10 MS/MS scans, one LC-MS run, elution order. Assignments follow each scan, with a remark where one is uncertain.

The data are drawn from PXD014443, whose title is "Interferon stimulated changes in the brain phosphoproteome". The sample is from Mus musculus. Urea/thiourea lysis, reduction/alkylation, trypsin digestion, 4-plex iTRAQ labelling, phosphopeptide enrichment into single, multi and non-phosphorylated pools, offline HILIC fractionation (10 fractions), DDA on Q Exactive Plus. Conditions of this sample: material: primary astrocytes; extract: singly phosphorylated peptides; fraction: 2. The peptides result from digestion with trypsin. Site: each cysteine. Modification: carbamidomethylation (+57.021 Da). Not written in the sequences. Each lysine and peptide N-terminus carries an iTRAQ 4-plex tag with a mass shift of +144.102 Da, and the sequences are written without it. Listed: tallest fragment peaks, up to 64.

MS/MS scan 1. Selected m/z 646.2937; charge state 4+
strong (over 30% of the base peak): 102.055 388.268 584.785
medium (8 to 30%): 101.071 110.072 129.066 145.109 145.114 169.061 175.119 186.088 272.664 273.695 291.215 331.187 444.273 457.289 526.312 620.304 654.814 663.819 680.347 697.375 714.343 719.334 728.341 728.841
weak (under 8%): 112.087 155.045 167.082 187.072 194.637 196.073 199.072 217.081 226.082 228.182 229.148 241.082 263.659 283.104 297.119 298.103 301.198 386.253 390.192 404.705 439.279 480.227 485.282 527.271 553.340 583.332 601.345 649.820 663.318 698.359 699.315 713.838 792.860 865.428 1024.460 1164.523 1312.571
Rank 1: WLHSGRGDDASEEGQNGSS(+79.97)PK (prob. 98%)
Ion assignments: y1 = 291.215; y2 = 388.268; y2++ = 194.637; y5 = 699.315; b1 = 331.187; b2 = 444.273; b8++ = 527.271; b9++ = 584.785; b9+++ = 390.192; b10++ = 620.304; b11++ = 663.819; b12++ = 728.341; b13++ = 792.860; y3-H3PO4 = 457.289; y3-H3PO4++ = 229.148; y4-H3PO4++ = 272.664; y5-H3PO4 = 601.345; b11-H2O++ = 654.814; b12-H2O++ = 719.334; a3 = 553.340; internal GQ = 186.088; internal DA = 187.072; internal SE-H2O = 199.072; internal SE = 217.081; imm Q = 101.071; imm E = 102.055; imm H = 110.072; imm R-NH3 = 112.087; cleaved tag = 145.109; b12++ isotope = 728.841

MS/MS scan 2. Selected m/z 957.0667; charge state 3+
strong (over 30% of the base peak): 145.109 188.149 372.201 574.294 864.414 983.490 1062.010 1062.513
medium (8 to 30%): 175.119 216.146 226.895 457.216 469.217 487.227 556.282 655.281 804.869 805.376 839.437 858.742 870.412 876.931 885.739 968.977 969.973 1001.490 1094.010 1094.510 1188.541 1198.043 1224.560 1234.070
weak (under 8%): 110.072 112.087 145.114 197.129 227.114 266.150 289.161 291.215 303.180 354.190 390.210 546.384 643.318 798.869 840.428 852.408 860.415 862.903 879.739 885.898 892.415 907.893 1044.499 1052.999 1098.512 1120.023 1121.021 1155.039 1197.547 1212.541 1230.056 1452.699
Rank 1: ASS(+79.97)DGEGTM(+15.99)SRPASVDGSPVS(+79.97)PSTNR (prob. 95%)
Ion assignments: y1 = 175.119; y2 = 289.161; y3 = 390.210; y5 = 574.294; b1 = 216.146; b2 = 303.180; y5-H2O = 556.282; y6-H3PO4 = 643.318; y8-H3PO4 = 839.437; y10-H3PO4 = 983.490; y11-H3PO4 = 1098.512; y15-H3PO4 = 1452.699; y22-H3PO4++ = 1094.010; b3-H3PO4 = 372.201; b4-H3PO4 = 487.227; a1 = 188.149; internal PV = 197.129; imm R-NH3 = 112.087; cleaved tag = 145.109; y22-H3PO4++ isotope = 1094.510

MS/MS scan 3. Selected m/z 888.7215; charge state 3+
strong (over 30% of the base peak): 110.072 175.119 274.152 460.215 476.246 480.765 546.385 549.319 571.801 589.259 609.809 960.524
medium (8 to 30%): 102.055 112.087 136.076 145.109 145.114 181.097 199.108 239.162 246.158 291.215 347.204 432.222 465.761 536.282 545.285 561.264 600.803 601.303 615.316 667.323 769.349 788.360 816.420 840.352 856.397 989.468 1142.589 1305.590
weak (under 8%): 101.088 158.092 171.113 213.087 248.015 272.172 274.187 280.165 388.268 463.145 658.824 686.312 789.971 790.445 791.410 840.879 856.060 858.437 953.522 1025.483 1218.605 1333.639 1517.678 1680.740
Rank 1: EGEEPTVYS(+79.97)DDEEPKDETAR (prob. 90%); else EGEEPT(+79.97)VYSDDEEPKDETAR (prob. 5%)
Ion assignments (first sequence): y1 = 175.119; y2 = 246.158; y3 = 347.204; y4 = 476.246; y7 = 960.524; y7++ = 480.765; y8++ = 545.285; y9 = 1218.605; y9++ = 609.809; y10 = 1333.639; y10++ = 667.323; b1 = 274.152; b3 = 460.215; b4 = 589.259; b5 = 686.312; y1-NH3 = 158.092; y8-H2O++ = 536.282; y9-H2O++ = 600.803; y12-H3PO4 = 1517.678; y13-H3PO4 = 1680.740; y13-H3PO4++ = 840.879; y16-H3PO4++ = 989.468; b6-H2O = 769.349; a3 = 432.222; a4 = 561.264; prec-H3PO4+++ = 856.060; internal PT-CO = 171.113; internal PT-H2O = 181.097; internal PT = 199.108; imm E = 102.055; imm R-NH3 = 112.087; imm Y = 136.076; cleaved tag = 145.109; prec-H3PO4+++ isotope = 856.397

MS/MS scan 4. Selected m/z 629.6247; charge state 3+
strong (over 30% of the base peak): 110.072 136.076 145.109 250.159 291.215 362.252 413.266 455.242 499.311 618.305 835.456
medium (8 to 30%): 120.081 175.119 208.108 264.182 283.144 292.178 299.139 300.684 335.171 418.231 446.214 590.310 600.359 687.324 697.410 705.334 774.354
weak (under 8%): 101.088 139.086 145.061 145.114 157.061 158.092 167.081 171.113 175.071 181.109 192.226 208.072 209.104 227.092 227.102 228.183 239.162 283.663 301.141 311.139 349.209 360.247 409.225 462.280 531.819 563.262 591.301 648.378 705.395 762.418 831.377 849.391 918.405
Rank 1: FYYSSGSSS(+79.97)PTHAK (prob. 40%); else FYYSSGS(+79.97)SSPTHAK (prob. 30%); else FYYSSGSS(+79.97)SPTHAK (prob. 20%)
Ion assignments (first sequence): y1 = 291.215; y2 = 362.252; y3 = 499.311; y3++ = 250.159; y4 = 600.359; y4++ = 300.684; y5 = 697.410; y5++ = 349.209; b1 = 292.178; b2 = 455.242; b3 = 618.305; b4 = 705.334; b6 = 849.391; b4-H2O = 687.324; b5-H2O = 774.354; b6-H2O = 831.377; b7-H2O = 918.405; a1 = 264.182; a3 = 590.310; internal SG = 145.061; internal SS-H2O = 157.061; internal SS = 175.071; internal HA-CO = 181.109; internal HA = 209.104; imm H = 110.072; imm F = 120.081; imm Y = 136.076; cleaved tag = 145.109

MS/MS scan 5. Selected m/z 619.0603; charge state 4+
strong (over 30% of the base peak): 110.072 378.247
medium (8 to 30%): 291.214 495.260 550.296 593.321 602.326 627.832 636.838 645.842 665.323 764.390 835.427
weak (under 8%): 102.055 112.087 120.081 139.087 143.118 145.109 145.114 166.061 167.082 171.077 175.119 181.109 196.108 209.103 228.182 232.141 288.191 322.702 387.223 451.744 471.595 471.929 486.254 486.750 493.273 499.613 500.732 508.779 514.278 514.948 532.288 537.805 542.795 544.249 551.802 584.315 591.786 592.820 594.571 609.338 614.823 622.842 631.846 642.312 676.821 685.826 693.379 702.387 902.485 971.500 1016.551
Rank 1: SAKS(+79.97)EESLTSLHAVDGDSK (prob. 95%)
Ion assignments: y1 = 291.214; y2 = 378.247; y3 = 493.273; y4 = 550.296; y5 = 665.323; y6 = 764.390; y7 = 835.427; y8++ = 486.750; b1 = 232.141; b3++ = 288.191; b6++ = 500.732; b7++ = 544.249; y4-H2O = 532.288; b4-H3PO4++ = 322.702; b5-H3PO4++ = 387.223; b6-H3PO4 = 902.485; b6-H3PO4++ = 451.744; b7-H3PO4++ = 495.260; b8-H3PO4++ = 551.802; b8-H2O++ = 591.786; b9-H3PO4++ = 602.326; b9-H2O++ = 642.312; b10-H3PO4++ = 645.842; b10-H2O++ = 685.826; b11-H3PO4++ = 702.387; prec-H3PO4++++ = 594.571; internal HA-CO = 181.109; internal HA = 209.103; imm E = 102.055; imm H = 110.072; cleaved tag = 145.109

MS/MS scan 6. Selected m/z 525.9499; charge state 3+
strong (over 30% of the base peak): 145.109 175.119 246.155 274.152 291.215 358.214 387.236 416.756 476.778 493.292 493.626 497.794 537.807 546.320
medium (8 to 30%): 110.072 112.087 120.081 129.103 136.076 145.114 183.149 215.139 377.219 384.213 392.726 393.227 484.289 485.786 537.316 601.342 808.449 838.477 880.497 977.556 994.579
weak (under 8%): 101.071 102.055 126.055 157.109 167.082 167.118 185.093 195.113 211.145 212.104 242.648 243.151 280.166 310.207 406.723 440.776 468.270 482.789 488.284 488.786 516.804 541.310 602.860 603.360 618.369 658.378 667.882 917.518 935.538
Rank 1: ELPPLS(+79.97)PSLSRR (prob. 99%)
Ion assignments: y1 = 175.119; y5 = 618.369; y6++ = 358.214; b1 = 274.152; b2 = 387.236; b3 = 484.289; y1-H2O = 157.109; y5-NH3 = 601.342; y7-H3PO4++ = 392.726; y9-H3PO4 = 994.579; y9-H3PO4++ = 497.794; y10-H3PO4++ = 546.320; y11-H3PO4++ = 602.860; a1 = 246.155; prec-H3PO4+++ = 493.292; internal PS-H2O = 167.082; internal PP-CO = 167.118; internal LP-CO = 183.149; internal PS = 185.093; internal PP = 195.113; internal LP = 211.145; internal PSLSR = 541.310; imm E = 102.055; imm R-NH3 = 112.087; cleaved tag = 145.109; prec-H3PO4+++ isotope = 493.626; y11-H3PO4++ isotope = 603.360

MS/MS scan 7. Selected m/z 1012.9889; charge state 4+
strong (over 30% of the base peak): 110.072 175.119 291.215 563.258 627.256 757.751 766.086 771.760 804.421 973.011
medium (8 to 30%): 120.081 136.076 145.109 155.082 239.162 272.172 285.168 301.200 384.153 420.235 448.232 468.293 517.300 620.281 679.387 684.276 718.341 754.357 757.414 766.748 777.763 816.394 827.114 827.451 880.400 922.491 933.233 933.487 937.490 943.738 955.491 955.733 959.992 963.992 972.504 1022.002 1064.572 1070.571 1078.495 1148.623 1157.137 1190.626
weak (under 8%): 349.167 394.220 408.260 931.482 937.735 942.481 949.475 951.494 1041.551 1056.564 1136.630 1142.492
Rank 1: GM(+15.99)YDGPVFDLTTT(+79.97)PKGGTPAGSTRGS(+79.97)PTRPNPPVR (prob. 30%); else GM(+15.99)YDGPVFDLTTT(+79.97)PKGGT(+79.97)PAGSTRGSPTRPNPPVR (prob. 15%); else GM(+15.99)YDGPVFDLTTT(+79.97)PKGGTPAGS(+79.97)TRGSPTRPNPPVR (prob. 10%); else GM(+15.99)YDGPVFDLT(+79.97)TTPKGGTPAGSTRGS(+79.97)PTRPNPPVR (prob. 5%)
Ion assignments (first sequence): y1 = 175.119; y4 = 468.293; y6 = 679.387; y9++ = 517.300; y22+++ = 804.421; b2 = 349.167; b4 = 627.256; b5 = 684.276; b7 = 880.400; b9 = 1142.492; y20-H3PO4++ = 972.504; y22-H3PO4++ = 1157.137; b2-CH4SO = 285.168; b3-CH4SO = 448.232; b4-CH4SO = 563.258; b5-CH4SO = 620.281; b9-CH4SO = 1078.495; b15-H3PO4++ = 955.491; imm F = 120.081; imm Y = 136.076; cleaved tag = 145.109; y20-H3PO4++ isotope = 973.011

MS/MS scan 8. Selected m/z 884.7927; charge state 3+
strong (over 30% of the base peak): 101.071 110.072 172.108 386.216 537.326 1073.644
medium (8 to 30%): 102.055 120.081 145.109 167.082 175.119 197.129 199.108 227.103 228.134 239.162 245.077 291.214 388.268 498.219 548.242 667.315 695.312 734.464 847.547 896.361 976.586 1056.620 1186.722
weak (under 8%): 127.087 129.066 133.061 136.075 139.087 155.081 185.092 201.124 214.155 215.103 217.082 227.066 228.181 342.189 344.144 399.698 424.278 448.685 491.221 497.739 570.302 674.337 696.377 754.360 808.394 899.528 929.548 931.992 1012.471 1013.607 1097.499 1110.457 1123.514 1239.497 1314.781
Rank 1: ATS(+79.97)PSNNVDEVQIPEISLSKR (prob. 75%); else ATSPS(+79.97)NNVDEVQIPEISLSKR (prob. 10%); else AT(+79.97)SPSNNVDEVQIPEISLSKR (prob. 10%)
Ion assignments (first sequence): y1 = 175.119; y5 = 734.464; y6 = 847.547; y6++ = 424.278; y7 = 976.586; y8 = 1073.644; y8++ = 537.326; y9 = 1186.722; y10 = 1314.781; b7 = 896.361; b9 = 1110.457; b10 = 1239.497; y8-NH3 = 1056.620; b3-H3PO4 = 386.216; b5-H3PO4 = 570.302; b9-H3PO4 = 1012.471; internal VDE = 344.144; imm Q = 101.071; imm E = 102.055; cleaved tag = 145.109

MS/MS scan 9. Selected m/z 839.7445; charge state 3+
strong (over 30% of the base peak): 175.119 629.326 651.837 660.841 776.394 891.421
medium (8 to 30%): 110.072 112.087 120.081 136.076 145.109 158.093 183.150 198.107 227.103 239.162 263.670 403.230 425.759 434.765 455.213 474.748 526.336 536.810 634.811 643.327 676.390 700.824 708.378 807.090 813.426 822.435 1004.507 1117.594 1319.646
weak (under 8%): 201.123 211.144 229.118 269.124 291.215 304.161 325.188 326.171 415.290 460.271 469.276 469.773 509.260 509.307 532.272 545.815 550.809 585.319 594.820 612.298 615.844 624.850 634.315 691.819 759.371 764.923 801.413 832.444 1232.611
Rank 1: RRS(+79.97)PLNSYSDLIDFPEVER (prob. 99%)
Ion assignments: y1 = 175.119; y2 = 304.161; y3 = 403.230; y4 = 532.272; y5 = 629.326; y6 = 776.394; y7 = 891.421; y8 = 1004.507; y9 = 1117.594; y10 = 1232.611; y11 = 1319.646; b6++ = 474.748; b10++ = 700.824; y1-NH3 = 158.093; y5-NH3 = 612.298; y6-NH3 = 759.371; b3-H3PO4 = 526.336; b3-H3PO4++ = 263.670; b6-H3PO4++ = 425.759; b7-H3PO4++ = 469.276; b7-H2O++ = 509.260; b8-H3PO4++ = 550.809; b10-H3PO4++ = 651.837; b10-H2O++ = 691.819; b11-H3PO4++ = 708.378; b12-H3PO4++ = 764.923; b13-H3PO4++ = 822.435; prec-H3PO4+++ = 807.090; internal PL-CO = 183.150; internal DL-CO = 201.123; internal PL = 211.144; internal PE = 227.103; internal DL = 229.118; internal PLN = 325.188; internal PEV = 326.171; internal PEVE = 455.213; imm R-NH3 = 112.087; imm F = 120.081; imm Y = 136.076; cleaved tag = 145.109

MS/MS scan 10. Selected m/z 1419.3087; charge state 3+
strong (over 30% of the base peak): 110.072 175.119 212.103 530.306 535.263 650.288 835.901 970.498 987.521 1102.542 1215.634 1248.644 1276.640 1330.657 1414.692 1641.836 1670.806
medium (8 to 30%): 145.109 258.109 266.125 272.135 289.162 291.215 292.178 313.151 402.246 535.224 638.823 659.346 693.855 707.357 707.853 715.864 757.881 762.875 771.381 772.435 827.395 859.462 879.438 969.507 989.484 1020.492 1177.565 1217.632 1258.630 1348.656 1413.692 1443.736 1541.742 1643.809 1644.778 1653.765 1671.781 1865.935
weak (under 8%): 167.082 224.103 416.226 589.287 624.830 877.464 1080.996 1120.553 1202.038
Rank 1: FQDDRVTNGVHQEPNTGSS(+79.97)PGS(+79.97)PTLDIDQSIEQLNR (prob. 60%); else FQDDRVTNGVHQEPNTGS(+79.97)SPGS(+79.97)PTLDIDQSIEQLNR (prob. 25%); else FQDDRVTNGVHQEPNT(+79.97)GSSPGS(+79.97)PTLDIDQSIEQLNR (prob. 5%); else FQDDRVTNGVHQEPNTGS(+79.97)S(+79.97)PGSPTLDIDQSIEQLNR (prob. 5%)
Ion assignments (first sequence): y1 = 175.119; y2 = 289.162; y3 = 402.246; y4 = 530.306; y5 = 659.346; y6 = 772.435; y7 = 859.462; y8 = 987.521; y9 = 1102.542; y10 = 1215.634; y11 = 1330.657; y12 = 1443.736; y14 = 1641.836; b1 = 292.178; b3 = 535.263; b4 = 650.288; b8 = 1120.553; b9 = 1177.565; b9++ = 589.287; b10 = 1276.640; b10++ = 638.823; b11 = 1413.692; b11++ = 707.357; b12 = 1541.742; b12++ = 771.381; b13 = 1670.806; b13++ = 835.901; b17++ = 1020.492; y2-NH3 = 272.135; y8-H2O = 969.507; y8-NH3 = 970.498; b7-NH3 = 989.484; b10-H2O = 1258.630; b12-NH3++ = 762.875; b13-NH3 = 1653.765; b13-NH3++ = 827.395; a10 = 1248.644; internal PN = 212.103; internal QE = 258.109; internal HQ = 266.125; internal PNT = 313.151; imm H = 110.072; cleaved tag = 145.109; b11++ isotope = 707.853; b11 isotope = 1414.692